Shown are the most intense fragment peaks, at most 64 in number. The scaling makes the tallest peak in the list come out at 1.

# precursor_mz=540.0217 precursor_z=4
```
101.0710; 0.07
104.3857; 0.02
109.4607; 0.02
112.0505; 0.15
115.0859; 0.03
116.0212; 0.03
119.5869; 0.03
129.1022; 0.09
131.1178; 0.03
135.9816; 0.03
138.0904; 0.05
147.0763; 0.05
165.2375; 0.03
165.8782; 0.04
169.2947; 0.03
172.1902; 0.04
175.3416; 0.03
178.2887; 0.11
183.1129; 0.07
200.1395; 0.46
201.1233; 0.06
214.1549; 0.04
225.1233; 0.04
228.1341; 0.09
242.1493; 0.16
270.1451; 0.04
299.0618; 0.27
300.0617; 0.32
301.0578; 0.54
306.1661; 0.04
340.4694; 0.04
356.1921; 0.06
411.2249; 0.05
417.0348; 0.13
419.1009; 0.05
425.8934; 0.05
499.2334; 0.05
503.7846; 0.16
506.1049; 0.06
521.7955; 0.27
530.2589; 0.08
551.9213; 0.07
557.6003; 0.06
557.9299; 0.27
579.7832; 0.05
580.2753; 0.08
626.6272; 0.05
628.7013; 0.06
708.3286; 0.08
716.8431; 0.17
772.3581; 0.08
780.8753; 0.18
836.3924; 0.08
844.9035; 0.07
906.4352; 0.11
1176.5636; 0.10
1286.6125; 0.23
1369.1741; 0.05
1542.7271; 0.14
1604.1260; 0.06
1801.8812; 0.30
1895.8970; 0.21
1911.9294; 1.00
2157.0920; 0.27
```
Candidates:
#1 NLQLQQQQQQHQQHQSR, fairly high
Backbone bonds with an ion: 6 of 16
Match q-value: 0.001
Order not shown by the fragments: N1-L2, Q9-R17
Peak labels: 1176.5636 [y9]; 716.8431 [y11^2]; 780.8753 [y12^2]; 844.9035 [y13^2]; 1801.8812 [y14]; 228.1341 [b2]; 356.1921 [b3]; 579.7832 [y9-H2O^2]; 580.2753 [y9-NH3^2]; 1286.6125 [y10-H2O]; 708.3286 [y11-NH3^2]; 1542.7271 [y12-H2O]; 772.3581 [y12-NH3^2]; 836.3924 [y13-NH3^2]; 1911.9294 [y15-H2O]; 200.1395 [a2]; 214.1549 [internal LQ-CO]; 242.1493 [internal LQ]; 101.0710 [immonium Q]

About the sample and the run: Taxonomy: Exaiptasia diaphana. Sample details: material: whole anemones; extract: TiO2 phosphopeptide enrichment after high pH fractionation. Proteins were proteolysed with trypsin. Fragment peaks have been charge-reduced to 1+ wherever their charge could be determined.